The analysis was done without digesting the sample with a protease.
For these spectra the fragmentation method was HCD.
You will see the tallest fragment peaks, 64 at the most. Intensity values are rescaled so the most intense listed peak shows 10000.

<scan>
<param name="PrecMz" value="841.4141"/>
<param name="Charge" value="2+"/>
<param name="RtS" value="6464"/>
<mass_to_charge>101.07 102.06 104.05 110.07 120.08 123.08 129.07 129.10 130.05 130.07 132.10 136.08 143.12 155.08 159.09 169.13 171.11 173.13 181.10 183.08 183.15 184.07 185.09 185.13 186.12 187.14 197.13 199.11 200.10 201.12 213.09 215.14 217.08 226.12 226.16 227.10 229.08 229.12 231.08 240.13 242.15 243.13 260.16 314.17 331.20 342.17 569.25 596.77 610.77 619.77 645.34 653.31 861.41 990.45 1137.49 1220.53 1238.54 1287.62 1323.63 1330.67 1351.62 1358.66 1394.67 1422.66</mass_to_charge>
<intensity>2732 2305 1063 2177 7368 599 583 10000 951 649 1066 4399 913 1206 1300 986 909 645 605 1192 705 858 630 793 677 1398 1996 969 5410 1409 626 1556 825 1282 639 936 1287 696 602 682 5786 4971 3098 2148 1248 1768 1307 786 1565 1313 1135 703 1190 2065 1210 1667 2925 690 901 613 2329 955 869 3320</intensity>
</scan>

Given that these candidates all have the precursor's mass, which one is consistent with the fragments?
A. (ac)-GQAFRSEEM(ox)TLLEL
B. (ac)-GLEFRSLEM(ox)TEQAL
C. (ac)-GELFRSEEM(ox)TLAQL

Select C ((ac)-GELFRSEEM(ox)TLAQL). Matched ions (b and y): 1 for A, 5 for B and 14 for C.

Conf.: 99%
Assignments: 120.08 [Imm-F], 242.15 [y2-18], 200.10 [int(AQ)], 243.13 [y2-17], 1422.66 [b12], 260.16 [y2], 1238.54 [b10], 101.07 [Imm-Q], 1351.62 [b11], 102.06 [Imm-E], 314.17 [a3], 990.45 [b8], 197.13 [int(TL-18)], 342.17 [b3], 1220.53 [b10-18], 610.77 [b10-18^2+], 215.14 [int(TL)], 187.14 [int(TL-28)], 619.77 [b10^2+], 569.25 [b9^2+], 229.08 [b2], 331.20 [y3], 1137.49 [b9], 861.41 [b7], 645.34 [b5], 132.10 [y1], 104.05 [Imm-M], 1358.66 [b12-64], 1323.63 [y11-17], 1394.67 [a12], 217.08 [int(SE)], 185.13 [int(LA)], 1287.62 [b11-64]